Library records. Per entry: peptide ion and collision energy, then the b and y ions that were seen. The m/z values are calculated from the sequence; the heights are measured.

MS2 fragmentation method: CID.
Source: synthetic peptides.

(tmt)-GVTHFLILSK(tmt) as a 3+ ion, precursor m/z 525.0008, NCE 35
312.687 11 b4++
376.276 18 y1
386.260 38 b2
442.763 62 b6++
463.308 45 y2
475.318 1 y6++
487.308 1 b3
499.305 100 b7++
555.847 25 b8++
576.392 38 y3
599.363 11 b9++
624.367 7 b4
689.476 22 y4
771.435 1 b5
802.560 7 y5

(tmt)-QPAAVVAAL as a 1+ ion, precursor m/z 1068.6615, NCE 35
358.229 18 b1
455.282 2 b2
526.319 11 b3
597.356 37 b4
696.424 71 b5
711.440 13 y8
795.493 84 b6
866.530 89 b7
937.567 100 b8

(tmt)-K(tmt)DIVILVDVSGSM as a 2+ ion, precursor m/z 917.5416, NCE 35
381.144 1 y4
570.891 31 b6++
587.428 4 b1
595.239 2 y6
620.426 33 b7++
677.939 100 b8++
694.308 2 y7
702.455 15 b2
727.473 44 b9++
770.989 25 b10++
799.500 8 b11++
807.392 4 y8
815.539 11 b3
843.016 33 b12++
1027.692 17 b5
1132.628 2 y11
1140.776 11 b6
1239.844 14 b7
1354.871 5 b8
1453.939 3 b9

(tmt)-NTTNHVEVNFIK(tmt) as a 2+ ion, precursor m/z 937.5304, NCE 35
344.213 22 b1
376.276 72 y1
445.261 16 b2
448.743 2 b6++
489.360 30 y2
489.795 4 y6++
513.264 11 b7++
546.308 16 b3
562.799 5 b8++
619.820 13 b9++
636.428 32 y3
660.351 56 b4
664.880 2 y9++
693.354 22 b10++
749.896 6 b11++
750.471 77 y4
765.927 7 y11++
797.410 87 b5
849.540 85 y5
896.479 78 b6
978.582 100 y6
1025.521 63 b7
1077.651 56 y7
1124.590 42 b8
1214.709 46 y8
1238.633 24 b9
1328.752 22 y9
1385.701 30 b10
1429.800 16 y10
1498.785 47 b11
1530.848 12 y11

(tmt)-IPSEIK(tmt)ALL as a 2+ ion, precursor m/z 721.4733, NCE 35
316.223 2 y3
343.254 34 b1
550.350 4 y8++
563.865 8 b6++
599.384 23 b7++
656.382 43 b4
673.481 6 y4
769.466 2 b5
786.565 7 y5
915.608 1 y6
1002.640 2 y7
1099.692 100 y8

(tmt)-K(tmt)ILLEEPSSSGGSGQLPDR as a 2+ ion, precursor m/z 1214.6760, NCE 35
387.199 3 y3
500.283 3 y4
587.428 34 b1
628.341 2 y5
685.363 4 y6
700.512 25 b2
772.395 3 y7
800.472 1 b11++
813.596 30 b3
829.416 4 y8
872.498 1 b13++
886.438 6 y9
901.009 2 b14++
926.680 24 b4
965.038 10 b15++
973.470 6 y10
1021.580 8 b16++
1055.723 53 b5
1060.502 6 y11
1070.107 4 b17++
1127.620 12 b18++
1147.534 4 y12
1184.766 82 b6
1244.587 100 y13
1281.818 2 b7
1368.850 5 b8
1373.629 40 y14
1455.882 4 b9
1502.672 27 y15
1542.914 4 b10
1599.936 4 b11
1615.756 29 y16
1656.957 4 b12
1728.840 30 y17
1743.989 4 b13
1801.011 2 b14
1841.924 28 y18
1929.069 8 b15

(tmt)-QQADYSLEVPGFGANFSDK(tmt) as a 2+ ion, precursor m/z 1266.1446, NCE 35
376.276 9 y1
486.287 6 b2
491.303 2 y2
557.324 5 b3
578.335 4 y3
672.351 38 b4
725.403 5 y4
835.415 14 b5
839.446 6 y5
910.483 3 y6
922.447 16 b6
967.505 14 y7
1035.531 15 b7
1114.573 6 y8
1164.573 100 b8
1171.594 8 y9
1268.647 6 y10
1367.716 20 y11
1417.716 2 b11
1496.758 8 y12
1564.785 4 b12
1609.842 5 y13
1621.806 1 b13
1692.843 1 b14
1696.874 6 y14
1859.938 13 y15
1953.954 1 b16
1974.965 2 y16

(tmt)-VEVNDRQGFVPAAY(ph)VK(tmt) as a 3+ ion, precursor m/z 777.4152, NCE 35
329.239 6 b1
376.276 17 y1
395.209 2 y4++
430.728 3 y5++
458.281 11 b2
471.764 10 b6++
475.344 7 y2
479.254 19 y6++
528.788 2 y7++
535.793 6 b7++
557.350 4 b3
564.304 8 b8++
637.838 40 b9++
671.393 5 b4
687.372 92 b10++
694.862 1 y10++
718.374 7 y3
735.899 11 b11++
786.419 34 b5
789.411 18 y4
806.936 10 b13++
830.427 3 y12++
860.448 11 y5
887.448 4 y13++
928.451 10 b14++
936.982 11 y14++
942.521 1 b6
957.501 100 y6
977.985 5 b15++
1001.503 6 y15++
1056.569 9 y7
1070.579 2 b7
1203.638 2 y8
1260.659 4 y9
1274.669 4 b9
1373.737 11 b10